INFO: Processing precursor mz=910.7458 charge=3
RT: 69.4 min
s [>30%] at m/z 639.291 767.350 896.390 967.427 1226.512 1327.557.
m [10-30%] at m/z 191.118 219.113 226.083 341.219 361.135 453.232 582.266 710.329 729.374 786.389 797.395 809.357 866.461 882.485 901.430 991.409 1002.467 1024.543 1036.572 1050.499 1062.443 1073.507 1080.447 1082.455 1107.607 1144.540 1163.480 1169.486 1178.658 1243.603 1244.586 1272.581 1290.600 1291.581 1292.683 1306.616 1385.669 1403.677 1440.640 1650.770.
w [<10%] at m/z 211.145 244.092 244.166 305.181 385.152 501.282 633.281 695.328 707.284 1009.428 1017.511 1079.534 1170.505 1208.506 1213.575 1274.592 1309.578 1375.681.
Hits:
1) ENGFNYFHAPIITGSDAEGAGEMFR 0.99
Mods: none
Theoretical neutral mass: 2729.2180 Da
Mass error: -0.9 ppm
Intensity explained: 59%
Measured neutral mass: 2729.216 Da
Order taken from the database: E1-N2, G3-A9, P10-I11, M23-R25
Ions assigned:
y3 +MFR: 453.232
y4 +E: 582.266
y5 +G: 639.291
y6 +A: 710.329
y7 +G: 767.350
y8 +E: 896.390
y9 +A: 967.427
y10 +D: 1082.455
y11 +S: 1169.486
y12 +G: 1226.512
y13 +T: 1327.557
y14 +I: 1440.640
y16 +PI: 1650.770
b2 +EN: 244.092
b9: 1080.447
b11 +PI: 1290.600
b12 +I: 1403.677
y12-18: 1208.506
b2-18: 226.083
b6-18: 707.284
b8-18: 991.409
b9-18: 1062.443
b11-18: 1272.581
b12-18: 1385.669
a12: 1375.681
internal-PI: 211.145
internal-TGSD: 361.135
Looks chimeric with: NMVTGAAQM[+15.9949]DGAILVVAATDGPMPQTR, charge 3, m/z 911.11; its peaks: y6 729.374, y7 786.389, y9 1002.467, y10 1073.507, y11 1144.540, b12 1163.480, y12 1243.603

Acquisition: Taxon: Maribacter sp. MAR_2009_72. Sample details: strain: MAR_2009_72 (DSM 29384); material: cells; medium: HaHa_100V with 0.3 g/L casamino acids; treatment: galactose; dose: 2 g/L; time: harvest at OD600 0.25. Digest: trypsin. Acquired on Q Exactive HF with HCD.